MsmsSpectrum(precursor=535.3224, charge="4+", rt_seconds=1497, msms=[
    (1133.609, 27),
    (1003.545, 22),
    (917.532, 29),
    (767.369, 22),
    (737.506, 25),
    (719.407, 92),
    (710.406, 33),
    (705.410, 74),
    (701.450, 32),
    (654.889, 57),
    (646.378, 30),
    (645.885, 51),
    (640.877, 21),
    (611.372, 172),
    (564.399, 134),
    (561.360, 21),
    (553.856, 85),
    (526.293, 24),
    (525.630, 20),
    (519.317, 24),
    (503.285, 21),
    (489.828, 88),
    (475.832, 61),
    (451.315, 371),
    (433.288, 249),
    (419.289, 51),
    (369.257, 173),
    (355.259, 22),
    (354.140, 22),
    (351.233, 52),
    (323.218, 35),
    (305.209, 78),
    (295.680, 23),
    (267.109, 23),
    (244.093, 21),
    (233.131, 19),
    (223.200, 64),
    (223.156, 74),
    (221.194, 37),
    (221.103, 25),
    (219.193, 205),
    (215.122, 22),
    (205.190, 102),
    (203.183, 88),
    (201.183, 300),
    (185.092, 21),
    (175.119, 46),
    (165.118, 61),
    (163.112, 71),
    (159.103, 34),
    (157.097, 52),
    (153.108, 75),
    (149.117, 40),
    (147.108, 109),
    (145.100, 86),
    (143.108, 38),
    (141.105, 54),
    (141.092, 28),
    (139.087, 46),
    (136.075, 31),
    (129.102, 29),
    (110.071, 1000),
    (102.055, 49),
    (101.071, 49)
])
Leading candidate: (+304.21)-K(+304.21)QIQDSEHIK(+304.21), probability 0.99
PTMs: an iTRAQ 8-plex tag on the N-terminus, an iTRAQ 8-plex tag on K1 and an iTRAQ 8-plex tag on K10
Elemental formula: C73[13C]21H160N25[15N]3O27
Theoretical neutral mass: 2137.2623 Da
Error: -0.9 ppm
Share of listed intensity explained: 57%
Backbone bonds with an ion: 9 of 9
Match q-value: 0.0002
Residues the ladder does not order: none
Peak annotations: 451.315 y1 +K(+304.21), 564.399 y2 +I, 701.450 y3 +H, 351.233 y3(2+), 917.532 y5 +SE, 737.506 b1 +(+304.21)-K(+304.21), 369.257 b1(2+), 433.288 b2(2+) +Q, 489.828 b3(2+) +I, 553.856 b4(2+) +Q, 611.372 b5(2+) +D, 654.889 b6(2+) +S, 719.407 b7(2+) +E, 525.630 b8(3+) +H, 645.885 b6-H2O(2+), 646.378 b6-NH3(2+), 710.406 b7-H2O(2+), 244.093 internal-QD, 267.109 internal-EH, 354.140 internal-SEH, 101.071 imm. Q, 102.055 imm. E, 110.071 imm. H, 305.209 intact tag

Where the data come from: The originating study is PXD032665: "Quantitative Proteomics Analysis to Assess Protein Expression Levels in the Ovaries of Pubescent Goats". The sample under study is from Capra hircus. Sample conditions: strain: Anhui white goat; material: ovary; itraq mix: prepubertal and pubertal ovaries. The digesting enzyme was trypsin. Note that the instrument was Q Exactive HF.